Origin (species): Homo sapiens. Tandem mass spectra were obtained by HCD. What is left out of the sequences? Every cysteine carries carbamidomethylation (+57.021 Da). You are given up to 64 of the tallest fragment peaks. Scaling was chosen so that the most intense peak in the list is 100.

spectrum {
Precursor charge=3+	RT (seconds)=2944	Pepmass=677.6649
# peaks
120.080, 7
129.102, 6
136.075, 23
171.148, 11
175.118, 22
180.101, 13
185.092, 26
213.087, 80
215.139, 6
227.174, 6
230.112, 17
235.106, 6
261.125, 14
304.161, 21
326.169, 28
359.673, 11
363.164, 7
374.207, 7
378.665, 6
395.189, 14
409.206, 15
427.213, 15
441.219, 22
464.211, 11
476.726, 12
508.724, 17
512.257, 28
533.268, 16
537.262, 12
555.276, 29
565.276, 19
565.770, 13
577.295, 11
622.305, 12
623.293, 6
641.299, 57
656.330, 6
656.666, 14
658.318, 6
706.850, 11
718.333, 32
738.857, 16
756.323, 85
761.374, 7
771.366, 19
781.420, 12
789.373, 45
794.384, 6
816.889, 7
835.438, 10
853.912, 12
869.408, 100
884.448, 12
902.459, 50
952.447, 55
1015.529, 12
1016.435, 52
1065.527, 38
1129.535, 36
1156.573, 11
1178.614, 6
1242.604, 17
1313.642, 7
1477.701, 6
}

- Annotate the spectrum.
  136.075 = imm(Y), 175.118 = y1, 185.092 = a2, 213.087 = b2, 215.139 = internal LT, 227.174 = internal II, 230.112 = internal TQ, 235.106 = internal YA, 261.125 = internal IM[Oxidation], 304.161 = y2, 326.169 = b3, 363.164 = internal QYA, 374.207 = internal IIM[Oxidation], 378.665 = y6++, 409.206 = b4-H2O, 427.213 = b4, 441.219 = y3, 464.211 = internal TQYA, 476.726 = y8-CH4SO++, 508.724 = y8++, 512.257 = y4, 537.262 = b5-H2O, 555.276 = b5, 623.293 = y5-H2O, 641.299 = y5, 656.330 = precursor-CH4SO+++, 656.666 = precursor-CH4SO+++ 13C, 718.333 = b6, 738.857 = y12++, 756.323 = y6, 761.374 = a7, 771.366 = b7-H2O, 789.373 = b7, 794.384 = y13-NH3++, 869.408 = y7, 884.448 = b8-H2O, 902.459 = b8, 952.447 = y8-CH4SO, 1015.529 = b9, 1016.435 = y8, 1065.527 = y9-CH4SO, 1129.535 = y9, 1178.614 = y10-CH4SO, 1242.604 = y10, 1313.642 = y11

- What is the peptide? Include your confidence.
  {"PDLTQYAIIM[Oxidation]LDEAHER": "99%"}

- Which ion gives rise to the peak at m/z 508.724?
  The peak at m/z 508.724 is the ion y8++, which here means the last 8 residues (MLDEAHER), charge 2+.

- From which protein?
  ATP-dependent RNA helicase DHX8 (DHX8, Q14562), residues 674 to 690.